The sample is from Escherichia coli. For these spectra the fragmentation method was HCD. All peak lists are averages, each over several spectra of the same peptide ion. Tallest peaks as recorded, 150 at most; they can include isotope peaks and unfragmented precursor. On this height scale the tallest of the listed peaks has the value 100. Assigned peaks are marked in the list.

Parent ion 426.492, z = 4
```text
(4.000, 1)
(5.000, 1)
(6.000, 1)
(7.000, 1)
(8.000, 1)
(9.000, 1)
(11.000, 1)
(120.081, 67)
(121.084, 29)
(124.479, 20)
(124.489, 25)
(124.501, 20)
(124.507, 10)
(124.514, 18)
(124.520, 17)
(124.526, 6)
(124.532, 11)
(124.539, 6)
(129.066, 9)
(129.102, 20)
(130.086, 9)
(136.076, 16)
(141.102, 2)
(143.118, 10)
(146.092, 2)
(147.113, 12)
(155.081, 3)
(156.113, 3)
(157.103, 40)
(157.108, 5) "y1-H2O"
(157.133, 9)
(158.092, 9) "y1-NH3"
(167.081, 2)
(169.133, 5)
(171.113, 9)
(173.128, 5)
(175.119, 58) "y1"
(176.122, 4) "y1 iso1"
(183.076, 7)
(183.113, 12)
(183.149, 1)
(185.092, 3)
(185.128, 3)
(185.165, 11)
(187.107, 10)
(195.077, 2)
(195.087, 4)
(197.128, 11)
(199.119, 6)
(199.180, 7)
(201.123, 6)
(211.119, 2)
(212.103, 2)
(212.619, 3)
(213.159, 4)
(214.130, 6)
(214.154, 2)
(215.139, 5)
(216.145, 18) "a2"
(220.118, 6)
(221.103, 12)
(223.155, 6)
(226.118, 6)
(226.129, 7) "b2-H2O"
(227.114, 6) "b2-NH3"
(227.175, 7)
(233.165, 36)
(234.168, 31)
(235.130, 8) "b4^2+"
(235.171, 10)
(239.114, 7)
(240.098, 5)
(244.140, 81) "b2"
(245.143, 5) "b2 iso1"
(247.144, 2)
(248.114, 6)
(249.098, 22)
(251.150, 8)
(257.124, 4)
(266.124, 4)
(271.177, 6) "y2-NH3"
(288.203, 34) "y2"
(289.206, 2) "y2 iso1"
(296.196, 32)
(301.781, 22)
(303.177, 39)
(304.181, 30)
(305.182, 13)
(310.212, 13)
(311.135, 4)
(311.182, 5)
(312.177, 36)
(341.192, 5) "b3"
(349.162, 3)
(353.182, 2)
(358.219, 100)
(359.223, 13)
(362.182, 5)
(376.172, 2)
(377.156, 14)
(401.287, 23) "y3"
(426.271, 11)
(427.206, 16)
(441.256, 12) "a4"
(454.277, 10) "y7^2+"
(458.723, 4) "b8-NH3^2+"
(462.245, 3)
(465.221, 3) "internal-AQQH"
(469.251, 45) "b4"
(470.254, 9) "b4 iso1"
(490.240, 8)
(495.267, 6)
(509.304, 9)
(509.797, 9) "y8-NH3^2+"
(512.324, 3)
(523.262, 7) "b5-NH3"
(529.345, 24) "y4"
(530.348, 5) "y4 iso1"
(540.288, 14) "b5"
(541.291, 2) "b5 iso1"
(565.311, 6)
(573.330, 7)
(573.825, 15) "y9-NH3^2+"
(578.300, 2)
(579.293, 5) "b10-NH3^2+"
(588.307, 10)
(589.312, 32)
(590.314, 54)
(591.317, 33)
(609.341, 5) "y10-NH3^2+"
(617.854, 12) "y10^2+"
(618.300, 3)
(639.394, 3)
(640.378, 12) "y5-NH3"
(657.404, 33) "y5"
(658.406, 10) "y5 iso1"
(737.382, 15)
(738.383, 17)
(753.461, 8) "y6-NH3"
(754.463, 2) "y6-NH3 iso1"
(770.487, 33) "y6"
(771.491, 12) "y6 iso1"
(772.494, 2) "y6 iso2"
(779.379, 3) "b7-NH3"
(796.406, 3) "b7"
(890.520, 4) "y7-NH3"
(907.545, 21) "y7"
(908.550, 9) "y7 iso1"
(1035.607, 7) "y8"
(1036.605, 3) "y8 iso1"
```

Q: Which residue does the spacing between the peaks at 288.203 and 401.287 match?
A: The spacing comes out at 113.084. That corresponds to leucine or isoleucine (L/I), residue mass 113.084.

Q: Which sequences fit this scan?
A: RSPQAQQHLQQLLR - 99%

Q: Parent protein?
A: Iron-sulfur cluster assembly protein SufD (sufD, P77689), residues 25 to 38.